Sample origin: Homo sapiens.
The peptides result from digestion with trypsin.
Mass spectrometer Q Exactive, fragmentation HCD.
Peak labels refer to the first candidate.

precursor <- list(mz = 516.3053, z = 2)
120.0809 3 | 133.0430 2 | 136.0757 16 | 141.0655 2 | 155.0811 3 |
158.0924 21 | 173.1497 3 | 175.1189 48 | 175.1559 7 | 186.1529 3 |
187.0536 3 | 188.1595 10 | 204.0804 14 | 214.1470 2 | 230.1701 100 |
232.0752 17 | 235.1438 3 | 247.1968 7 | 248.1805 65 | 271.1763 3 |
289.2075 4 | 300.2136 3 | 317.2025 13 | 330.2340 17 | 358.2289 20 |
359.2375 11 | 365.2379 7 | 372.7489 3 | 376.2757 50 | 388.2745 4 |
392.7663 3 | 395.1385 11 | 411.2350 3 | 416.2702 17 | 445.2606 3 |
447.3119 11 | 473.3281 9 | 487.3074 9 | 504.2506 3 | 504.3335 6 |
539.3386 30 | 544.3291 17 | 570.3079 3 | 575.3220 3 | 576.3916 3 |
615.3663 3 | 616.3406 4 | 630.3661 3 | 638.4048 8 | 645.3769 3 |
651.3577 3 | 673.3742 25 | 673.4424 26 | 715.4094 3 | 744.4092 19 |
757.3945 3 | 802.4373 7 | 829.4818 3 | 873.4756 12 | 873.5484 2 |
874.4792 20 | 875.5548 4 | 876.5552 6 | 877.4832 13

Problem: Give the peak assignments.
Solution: y1 175.1189; y3 359.2375; y5 616.3406; y6 715.4094; b1 317.2025; b2 416.2702; b3 544.3291; b4 673.3742; b5 744.4092; y1-NH3 158.0924; y2-NH3 271.1763; a1 289.2075; a2 388.2745; a4 645.3769; whole tag 230.1701

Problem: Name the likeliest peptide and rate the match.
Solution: [TMT6plex]-SVQEALR (prob. 0.95)

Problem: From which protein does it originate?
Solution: Ketohexokinase (KHK, P50053), residues 273 to 279.

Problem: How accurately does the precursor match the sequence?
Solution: Taking 516.3060 as the calculated m/z, the error equals -1.3 ppm.